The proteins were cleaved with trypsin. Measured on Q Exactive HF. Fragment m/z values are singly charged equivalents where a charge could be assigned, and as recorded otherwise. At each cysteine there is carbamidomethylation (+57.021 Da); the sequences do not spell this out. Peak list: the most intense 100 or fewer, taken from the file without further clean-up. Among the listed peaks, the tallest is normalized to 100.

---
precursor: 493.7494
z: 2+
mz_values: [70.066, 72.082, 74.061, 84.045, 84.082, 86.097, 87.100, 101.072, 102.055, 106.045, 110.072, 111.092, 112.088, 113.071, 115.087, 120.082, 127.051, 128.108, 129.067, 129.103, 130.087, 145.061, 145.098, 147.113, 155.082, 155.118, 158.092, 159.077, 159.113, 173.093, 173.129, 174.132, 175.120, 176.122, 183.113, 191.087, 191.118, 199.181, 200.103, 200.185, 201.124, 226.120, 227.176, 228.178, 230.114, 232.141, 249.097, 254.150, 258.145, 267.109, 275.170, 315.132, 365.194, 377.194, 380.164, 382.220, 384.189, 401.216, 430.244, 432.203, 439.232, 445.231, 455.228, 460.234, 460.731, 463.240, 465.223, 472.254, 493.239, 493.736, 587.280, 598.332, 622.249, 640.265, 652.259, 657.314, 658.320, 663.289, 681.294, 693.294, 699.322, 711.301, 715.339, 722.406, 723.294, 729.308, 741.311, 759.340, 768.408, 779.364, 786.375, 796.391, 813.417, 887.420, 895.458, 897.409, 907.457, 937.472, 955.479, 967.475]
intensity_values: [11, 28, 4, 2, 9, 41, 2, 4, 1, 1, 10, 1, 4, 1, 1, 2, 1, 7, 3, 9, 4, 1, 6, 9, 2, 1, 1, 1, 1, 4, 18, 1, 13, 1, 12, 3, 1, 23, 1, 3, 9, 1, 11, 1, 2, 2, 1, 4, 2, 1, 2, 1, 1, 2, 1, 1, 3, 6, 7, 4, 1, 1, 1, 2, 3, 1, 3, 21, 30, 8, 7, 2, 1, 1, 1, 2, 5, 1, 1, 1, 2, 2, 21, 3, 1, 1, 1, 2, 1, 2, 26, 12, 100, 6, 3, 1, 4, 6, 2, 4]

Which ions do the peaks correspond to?
175.12 = y1, 401.22 = y3, 472.25 = y4, 587.28 = y5, 658.32 = y6, 715.34 = y7, 786.38 = y8, 887.42 = y9, 201.12 = b2, 158.09 = y1-NH3, 384.19 = y3-NH3, 455.23 = y4-NH3, 183.11 = b2-H2O, 254.15 = b3-H2O, 173.13 = a2, 200.10 = internal-AGA, 230.11 = internal-TAG, 315.13 = internal-AGAD, 70.07 = imm. P, 72.08 = imm. V, 74.06 = imm. T, 84.05 = imm. E-H2O, 102.06 = imm. E, 112.09 = imm. R-NH3, 174.13 = a2 M+1, 176.12 = y1 M+1

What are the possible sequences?
VTAGADAPER
Reliability: high, 99%

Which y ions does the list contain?
y1, y3, y4, y5, y6, y7, y8 and y9.